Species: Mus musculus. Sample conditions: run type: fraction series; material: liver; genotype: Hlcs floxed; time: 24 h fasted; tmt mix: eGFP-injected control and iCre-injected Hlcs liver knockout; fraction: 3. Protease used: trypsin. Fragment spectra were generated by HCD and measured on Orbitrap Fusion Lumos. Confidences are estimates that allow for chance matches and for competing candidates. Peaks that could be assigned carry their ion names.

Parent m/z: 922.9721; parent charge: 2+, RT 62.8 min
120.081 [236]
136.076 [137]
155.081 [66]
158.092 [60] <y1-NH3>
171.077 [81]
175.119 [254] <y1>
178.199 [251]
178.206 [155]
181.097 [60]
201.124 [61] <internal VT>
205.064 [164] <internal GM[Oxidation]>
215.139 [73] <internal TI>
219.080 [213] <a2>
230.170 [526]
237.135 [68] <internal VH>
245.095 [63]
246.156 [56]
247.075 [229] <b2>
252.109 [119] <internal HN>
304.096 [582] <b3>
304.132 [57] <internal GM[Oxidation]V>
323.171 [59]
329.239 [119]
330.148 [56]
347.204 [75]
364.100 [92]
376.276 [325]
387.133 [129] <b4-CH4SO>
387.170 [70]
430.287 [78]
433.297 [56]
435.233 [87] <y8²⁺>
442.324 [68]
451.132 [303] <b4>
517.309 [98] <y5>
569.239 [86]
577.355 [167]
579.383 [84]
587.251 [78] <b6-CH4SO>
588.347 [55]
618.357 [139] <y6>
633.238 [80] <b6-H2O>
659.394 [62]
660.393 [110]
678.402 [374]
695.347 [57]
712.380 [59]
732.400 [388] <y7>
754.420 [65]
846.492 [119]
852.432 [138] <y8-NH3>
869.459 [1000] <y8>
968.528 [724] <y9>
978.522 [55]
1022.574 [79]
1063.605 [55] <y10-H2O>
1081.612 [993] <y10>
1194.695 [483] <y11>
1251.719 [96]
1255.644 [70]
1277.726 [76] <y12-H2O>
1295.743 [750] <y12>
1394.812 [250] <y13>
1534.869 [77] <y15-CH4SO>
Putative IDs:
#1 DMGM[Oxidation]VTILVHNTASALR | 99%
Elemental formula: C77H133N23O25S2
Theoretical neutral mass: 1843.9284 Da
Precursor error: +0.7 ppm
Explained intensity: 65%
Protein match: Bifunctional epoxide hydrolase 2 (Ephx2, P34914)
Precursor neutral mass: 1843.930 Da
Residues the ladder does not order: D1-M2, A13-L16